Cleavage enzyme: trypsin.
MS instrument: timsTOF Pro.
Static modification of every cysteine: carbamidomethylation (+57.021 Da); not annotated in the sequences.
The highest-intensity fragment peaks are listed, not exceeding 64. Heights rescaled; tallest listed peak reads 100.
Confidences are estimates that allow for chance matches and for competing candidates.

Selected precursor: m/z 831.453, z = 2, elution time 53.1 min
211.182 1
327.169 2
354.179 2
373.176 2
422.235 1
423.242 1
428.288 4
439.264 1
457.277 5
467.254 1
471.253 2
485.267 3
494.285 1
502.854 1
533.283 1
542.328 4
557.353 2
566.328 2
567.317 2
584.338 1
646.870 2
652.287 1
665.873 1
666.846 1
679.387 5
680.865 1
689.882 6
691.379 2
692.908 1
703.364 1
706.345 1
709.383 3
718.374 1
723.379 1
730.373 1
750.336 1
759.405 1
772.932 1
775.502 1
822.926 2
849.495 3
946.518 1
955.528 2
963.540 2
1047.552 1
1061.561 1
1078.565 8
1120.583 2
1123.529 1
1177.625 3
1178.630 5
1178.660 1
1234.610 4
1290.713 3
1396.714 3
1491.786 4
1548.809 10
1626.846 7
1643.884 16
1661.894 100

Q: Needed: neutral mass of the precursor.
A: 1660.891 Da, calculated as (m/z − 1.00728) × 2.

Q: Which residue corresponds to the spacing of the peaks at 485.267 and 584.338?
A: Observed difference: 99.071. Matching residue: valine (V). Residue mass: 99.068.

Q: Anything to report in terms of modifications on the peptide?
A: Nope.

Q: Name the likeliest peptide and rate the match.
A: {"IGNSLVDNGIHNPLAK": 0.99}

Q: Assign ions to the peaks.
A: 428.29 (y4), 542.33 (y5), 679.39 (y6), 849.50 (y8), 963.54 (y9), 1078.57 (y10), 1177.63 (y11), 1290.71 (y12), 1491.79 (y14), 1548.81 (y15), 485.27 (b5), 584.34 (b6), 1120.58 (b11), 1234.61 (b12), 946.52 (y9-NH3), 680.87 (y13-NH3++), 354.18 (b4-H2O), 467.25 (b5-H2O), 566.33 (b6-H2O), 567.32 (b6-NH3), 457.28 (a5), 822.93 (precursor-NH3++), 1661.89 (precursor)

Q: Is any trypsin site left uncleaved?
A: None present.

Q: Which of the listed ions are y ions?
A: y4, y5, y6, y8, y9, y10, y11, y12, y14 and y15.

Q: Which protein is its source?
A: Uncharacterized protein isoform X1 (LOC106581124, A0ABM3DIW4, Salmo salar), residues 115 to 130; number of other genes with the same peptide: 2.